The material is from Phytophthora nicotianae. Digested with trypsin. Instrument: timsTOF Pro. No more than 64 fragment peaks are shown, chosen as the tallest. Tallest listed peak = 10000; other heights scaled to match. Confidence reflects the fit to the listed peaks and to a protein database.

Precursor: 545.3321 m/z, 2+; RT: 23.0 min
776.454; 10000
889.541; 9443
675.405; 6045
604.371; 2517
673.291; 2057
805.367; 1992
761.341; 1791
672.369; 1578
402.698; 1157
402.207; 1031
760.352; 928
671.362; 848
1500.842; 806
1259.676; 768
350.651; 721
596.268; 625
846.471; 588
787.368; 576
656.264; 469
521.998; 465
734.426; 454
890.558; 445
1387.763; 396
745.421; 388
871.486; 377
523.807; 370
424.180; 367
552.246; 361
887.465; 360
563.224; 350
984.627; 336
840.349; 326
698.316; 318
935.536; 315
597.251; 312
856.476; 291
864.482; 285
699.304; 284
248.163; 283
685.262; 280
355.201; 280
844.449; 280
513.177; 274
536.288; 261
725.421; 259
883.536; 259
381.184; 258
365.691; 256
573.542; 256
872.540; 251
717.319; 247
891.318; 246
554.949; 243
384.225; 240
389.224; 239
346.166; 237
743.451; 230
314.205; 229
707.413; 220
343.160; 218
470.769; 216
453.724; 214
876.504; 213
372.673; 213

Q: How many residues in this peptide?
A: 11 residues.

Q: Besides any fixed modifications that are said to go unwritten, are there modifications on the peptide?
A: Nope.

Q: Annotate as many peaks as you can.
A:
- 248.163: y_2 +TK
- 604.371: y_6
- 675.405: y_7 +A
- 776.454: y_8 +T
- 889.541: y_9 +I
- 314.205: b_3 +SII
- 984.627: y_10-H2O
- 725.421: b_8-H2O

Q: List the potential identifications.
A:
1) SIITAGSIVTK (prob. 95%)

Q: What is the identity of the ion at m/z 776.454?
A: m/z 776.454, ion y_8, the last 8 residues (TAGSIVTK), charge 1+.

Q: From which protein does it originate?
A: Ubiquitin-associated domain-containing protein 2 (AM587_10008953, A0A0W8CDK1), residues 153 to 163; the same sequence is also encoded elsewhere (other genes: 1).

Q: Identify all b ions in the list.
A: b3.

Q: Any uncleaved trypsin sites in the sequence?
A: Missed sites: 0.